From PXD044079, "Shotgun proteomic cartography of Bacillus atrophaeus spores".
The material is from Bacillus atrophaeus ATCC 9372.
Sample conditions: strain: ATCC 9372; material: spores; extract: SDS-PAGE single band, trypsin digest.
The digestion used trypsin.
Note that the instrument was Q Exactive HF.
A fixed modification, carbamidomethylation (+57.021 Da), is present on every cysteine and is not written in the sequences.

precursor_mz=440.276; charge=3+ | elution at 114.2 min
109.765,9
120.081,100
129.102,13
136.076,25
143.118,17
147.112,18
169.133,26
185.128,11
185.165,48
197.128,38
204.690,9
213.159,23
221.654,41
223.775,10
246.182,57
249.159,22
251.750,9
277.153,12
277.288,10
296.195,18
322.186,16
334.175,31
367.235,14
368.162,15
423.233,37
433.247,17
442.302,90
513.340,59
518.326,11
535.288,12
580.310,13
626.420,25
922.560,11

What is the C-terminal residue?
Residue: lysine (K).

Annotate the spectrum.
120.081	imm F
442.302	y4
513.340	y5
246.182	y2
185.165	a2
221.654	y4(2+)
197.128	int(PV)
334.175	int(IYG)
169.133	int(PV-CO)
626.420	y6
136.076	imm Y
213.159	b2
249.159	int(IY-CO)
296.195	int(PVV)
147.112	y1
433.247	int(VIYG)
368.162	int(YGF)
367.235	int(APVV)
129.102	y1-H2O
277.153	int(IY)
185.128	int(LA)

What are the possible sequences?
LVIYGFLAPVVK (0.99)